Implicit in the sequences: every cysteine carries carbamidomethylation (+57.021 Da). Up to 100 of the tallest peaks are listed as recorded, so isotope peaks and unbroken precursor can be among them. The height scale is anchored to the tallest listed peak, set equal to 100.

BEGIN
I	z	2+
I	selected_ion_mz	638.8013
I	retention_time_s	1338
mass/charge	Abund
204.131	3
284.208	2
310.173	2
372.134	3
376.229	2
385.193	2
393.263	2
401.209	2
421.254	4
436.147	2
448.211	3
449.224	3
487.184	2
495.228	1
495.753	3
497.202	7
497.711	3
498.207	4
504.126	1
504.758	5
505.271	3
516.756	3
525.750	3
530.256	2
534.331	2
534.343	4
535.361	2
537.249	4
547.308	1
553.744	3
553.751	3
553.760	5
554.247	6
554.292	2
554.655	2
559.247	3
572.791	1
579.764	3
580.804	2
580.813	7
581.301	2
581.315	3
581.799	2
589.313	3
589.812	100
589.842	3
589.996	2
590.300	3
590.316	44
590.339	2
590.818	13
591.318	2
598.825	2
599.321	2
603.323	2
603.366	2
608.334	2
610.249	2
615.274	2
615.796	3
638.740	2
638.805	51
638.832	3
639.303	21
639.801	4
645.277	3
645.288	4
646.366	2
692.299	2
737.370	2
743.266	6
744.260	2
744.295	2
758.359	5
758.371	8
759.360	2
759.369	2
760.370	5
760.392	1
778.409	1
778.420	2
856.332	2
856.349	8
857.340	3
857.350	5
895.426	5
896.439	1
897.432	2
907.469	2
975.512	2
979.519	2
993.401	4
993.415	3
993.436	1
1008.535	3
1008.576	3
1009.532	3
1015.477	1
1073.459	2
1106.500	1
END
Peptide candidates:
1. AVIHIDEQS(ph)GK: 99%
Modifications: phosphorylation on S9
Chemical formula: C51H86N15O21P
Calculated mass: 1275.5860 Da
Precursor error: +1.6 ppm
Matched intensity: 54%
Backbone bonds with an ion: 6 of 10
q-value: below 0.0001
Observed mass: 1275.588 Da
Residues the ladder does not order: A1-V2, D6-E7, Q8-S9, G10-K11
Matched peaks:
- 204.131: y2
- 372.134: y6++
- 393.263: a4
- 401.209: y4-H3PO4
- 421.254: b4
- 448.211: y8-H3PO4++
- 497.202: y8++
- 504.758: y9-H3PO4++
- 516.756: b10-H3PO4++
- 530.256: y5-H3PO4
- 534.343: b5
- 553.751: y9++
- 554.292: y10-H3PO4++
- 589.812: prec-H3PO4++
- 638.805: prec++
- 639.303: prec++ iso1
- 639.801: prec++ iso2
- 645.288: y6-H3PO4
- 743.266: y6
- 758.371: y7-H3PO4
- 759.369: y7-H3PO4 iso1
- 760.392: b7-H2O
- 778.409: b7
- 856.349: y7
- 857.350: y7 iso1
- 895.426: y8-H3PO4
- 993.401: y8
- 1073.459: b9
- 1106.500: y9

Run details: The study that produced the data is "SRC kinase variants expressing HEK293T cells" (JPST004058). The analysed material came from Homo sapiens. The digesting enzyme was trypsin.